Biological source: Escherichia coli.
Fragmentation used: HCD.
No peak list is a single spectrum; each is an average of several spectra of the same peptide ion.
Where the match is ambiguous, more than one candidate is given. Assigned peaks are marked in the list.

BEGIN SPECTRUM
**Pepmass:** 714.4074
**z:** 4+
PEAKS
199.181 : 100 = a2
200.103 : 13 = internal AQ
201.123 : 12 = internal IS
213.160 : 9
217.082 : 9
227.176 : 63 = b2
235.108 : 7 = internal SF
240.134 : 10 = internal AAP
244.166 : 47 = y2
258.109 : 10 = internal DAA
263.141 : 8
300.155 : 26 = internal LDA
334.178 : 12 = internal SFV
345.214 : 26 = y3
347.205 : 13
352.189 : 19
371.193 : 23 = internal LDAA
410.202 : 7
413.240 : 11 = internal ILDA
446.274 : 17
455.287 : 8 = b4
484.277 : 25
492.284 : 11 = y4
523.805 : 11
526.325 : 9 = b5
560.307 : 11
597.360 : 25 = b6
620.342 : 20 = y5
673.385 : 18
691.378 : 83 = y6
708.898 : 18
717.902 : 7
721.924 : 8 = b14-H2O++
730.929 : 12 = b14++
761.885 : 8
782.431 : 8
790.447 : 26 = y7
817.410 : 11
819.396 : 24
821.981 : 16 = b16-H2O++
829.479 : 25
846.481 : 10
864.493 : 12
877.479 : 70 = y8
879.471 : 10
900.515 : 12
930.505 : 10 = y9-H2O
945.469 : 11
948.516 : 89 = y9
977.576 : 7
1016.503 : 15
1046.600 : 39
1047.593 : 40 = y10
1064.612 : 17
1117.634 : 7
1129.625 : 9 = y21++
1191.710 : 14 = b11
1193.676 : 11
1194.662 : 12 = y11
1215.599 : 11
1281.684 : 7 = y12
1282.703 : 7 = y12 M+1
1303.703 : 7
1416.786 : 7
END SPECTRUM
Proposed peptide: LILDAAPDLRIPATISFVASVAQFTPK (prob. 99%)
Monoisotopic mass: 2853.6004 Da; Protein: Uncharacterized protein YhiI (yhiI, P37626); Location: 270-296; Protein's organism: Escherichia coli; Residues the ladder does not order: L3-D4, P7-I11, P12-T14, P26-K27